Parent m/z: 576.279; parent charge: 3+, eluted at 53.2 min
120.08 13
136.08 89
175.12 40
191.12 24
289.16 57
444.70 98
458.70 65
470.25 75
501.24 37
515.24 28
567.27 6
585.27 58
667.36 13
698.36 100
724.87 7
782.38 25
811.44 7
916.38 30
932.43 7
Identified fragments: Imm-Y = 136.08; y1 = 175.12; b7 2+ = 458.70; y4 = 470.25; internal DTRQ = 501.24; b8 2+ = 515.24; y5-H2O = 567.27; y5 = 585.27; y11 2+ = 667.36; y6 = 698.36; y12 2+ = 724.87; y13 2+ = 782.38; y7 = 811.44; b7 = 916.38
Sequence: YDDTRQHLLDTGHR (prob. 99%)
Modified residues: none
Chemical formula: C72H111N25O25
Monoisotopic mass: 1725.8183 Da
Explained intensity: 74%
Bond coverage: 8 of 13
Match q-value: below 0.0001
From protein: Transcriptional regulator, TetR family (PP_2475, Q88K18)
Residues: 5-18
Neutral mass: 1725.815 Da
Order not fixed by the main ion series: T4-H7, T11-H13

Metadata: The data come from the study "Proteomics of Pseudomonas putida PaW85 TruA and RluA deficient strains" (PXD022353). The material is from Pseudomonas putida KT2440. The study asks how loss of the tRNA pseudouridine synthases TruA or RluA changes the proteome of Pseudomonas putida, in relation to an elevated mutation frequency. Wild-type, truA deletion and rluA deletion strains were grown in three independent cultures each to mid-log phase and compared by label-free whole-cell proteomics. Sample conditions: strain: PaW85 (KT2440 isogenic); material: whole cells; genotype: wild type; medium: M9 glucose + casamino acids; time: mid-log phase. Enzyme used for proteolysis: trypsin. The mass spectrometer was LTQ Orbitrap XL.